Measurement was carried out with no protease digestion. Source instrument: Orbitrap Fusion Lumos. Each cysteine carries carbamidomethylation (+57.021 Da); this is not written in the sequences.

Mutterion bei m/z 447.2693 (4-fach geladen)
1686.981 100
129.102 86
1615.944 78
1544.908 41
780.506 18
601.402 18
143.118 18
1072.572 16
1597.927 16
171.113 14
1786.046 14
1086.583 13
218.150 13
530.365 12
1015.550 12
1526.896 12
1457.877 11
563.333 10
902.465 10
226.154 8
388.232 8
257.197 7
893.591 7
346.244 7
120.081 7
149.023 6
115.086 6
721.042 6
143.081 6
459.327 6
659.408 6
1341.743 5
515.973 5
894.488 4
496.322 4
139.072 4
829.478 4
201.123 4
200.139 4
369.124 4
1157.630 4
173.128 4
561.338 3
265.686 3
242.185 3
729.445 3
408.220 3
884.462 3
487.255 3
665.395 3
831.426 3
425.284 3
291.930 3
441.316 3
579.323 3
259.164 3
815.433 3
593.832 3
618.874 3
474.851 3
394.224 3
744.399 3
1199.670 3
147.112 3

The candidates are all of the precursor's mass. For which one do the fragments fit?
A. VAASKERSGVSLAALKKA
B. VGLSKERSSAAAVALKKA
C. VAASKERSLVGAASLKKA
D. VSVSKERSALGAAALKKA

Best fit: A

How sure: confident, 99%
Explained peaks: 1686.981 = y17; 1615.944 = y16; 1544.908 = y15; 601.402 = y6; 143.118 = a2; 1072.572 = b11; 1597.927 = y16-H2O; 171.113 = b2; 1786.046 = precursor; 218.150 = y2; 530.365 = y5; 1526.896 = y15-H2O; 1457.877 = y14; 257.197 = KK internal; 346.244 = y3; 115.086 = AA-CO internal; 143.081 = AA internal; 459.327 = y4; 201.123 = y2-NH3; 200.139 = y2-H2O; 265.686 = y5²⁺; 242.185 = LK internal; 729.445 = y14²⁺; 665.395 = y13²⁺; 441.316 = y4-H2O